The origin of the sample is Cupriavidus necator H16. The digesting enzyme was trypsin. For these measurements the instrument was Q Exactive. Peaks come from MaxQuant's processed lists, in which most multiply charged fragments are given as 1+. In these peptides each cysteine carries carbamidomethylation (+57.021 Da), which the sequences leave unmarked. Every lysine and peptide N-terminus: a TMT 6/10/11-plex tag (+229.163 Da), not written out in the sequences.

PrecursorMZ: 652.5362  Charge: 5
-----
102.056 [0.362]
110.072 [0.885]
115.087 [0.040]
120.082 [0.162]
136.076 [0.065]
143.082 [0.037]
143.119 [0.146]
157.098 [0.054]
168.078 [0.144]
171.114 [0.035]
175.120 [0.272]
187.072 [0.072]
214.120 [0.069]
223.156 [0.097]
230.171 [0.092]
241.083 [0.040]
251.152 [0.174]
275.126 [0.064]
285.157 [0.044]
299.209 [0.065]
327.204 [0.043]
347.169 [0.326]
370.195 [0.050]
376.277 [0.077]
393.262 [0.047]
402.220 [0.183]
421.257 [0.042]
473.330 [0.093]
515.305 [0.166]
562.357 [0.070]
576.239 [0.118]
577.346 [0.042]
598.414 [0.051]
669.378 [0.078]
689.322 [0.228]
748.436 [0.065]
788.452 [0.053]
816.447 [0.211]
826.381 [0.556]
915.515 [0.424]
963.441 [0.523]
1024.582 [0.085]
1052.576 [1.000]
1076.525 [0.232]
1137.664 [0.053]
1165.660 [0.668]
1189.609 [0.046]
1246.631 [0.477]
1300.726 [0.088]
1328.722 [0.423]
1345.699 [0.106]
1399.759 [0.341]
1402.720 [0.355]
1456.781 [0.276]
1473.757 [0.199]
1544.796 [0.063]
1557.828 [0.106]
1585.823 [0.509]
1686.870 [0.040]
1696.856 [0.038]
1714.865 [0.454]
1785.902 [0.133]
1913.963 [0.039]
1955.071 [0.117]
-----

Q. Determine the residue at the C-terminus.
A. The residue is arginine (R).

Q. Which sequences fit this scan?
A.
1. GDIPGFVHLYAGEEAAGVGILHHLNDGDR: 99%

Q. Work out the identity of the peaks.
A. {"y1": 175.120, "y3": 347.169, "y5": 576.239, "y6": 689.322, "y7": 826.381, "y8": 963.441, "y9": 1076.525, "y10": 1189.609, "y11": 1246.631, "y12": 1345.699, "y13": 1402.720, "y14": 1473.757, "y15": 1544.796, "b2": 402.220, "b3": 515.305, "b5": 669.378, "b6": 816.447, "b7": 915.515, "b8": 1052.576, "b9": 1165.660, "b10": 1328.722, "b11": 1399.759, "b12": 1456.781, "b13": 1585.823, "b14": 1714.865, "b15": 1785.902, "b17": 1913.963, "b14-H2O": 1696.856, "a6": 788.452, "a8": 1024.582, "a9": 1137.664, "a10": 1300.726, "a13": 1557.828, "a14": 1686.870, "int AA-CO": 115.087, "int AA": 143.082, "int GI-CO": 143.119, "int GV": 157.098, "int GI": 171.114, "int GE": 187.072, "int GVG": 214.120, "int HL-CO": 223.156, "int HL": 251.152, "int HH": 275.126, "int AGVG": 285.157, "int GVGI": 327.204, "int GILH": 421.257, "Imm-E": 102.056, "Imm-H": 110.072, "Imm-F": 120.082, "Imm-Y": 136.076, "tag ion": 230.171}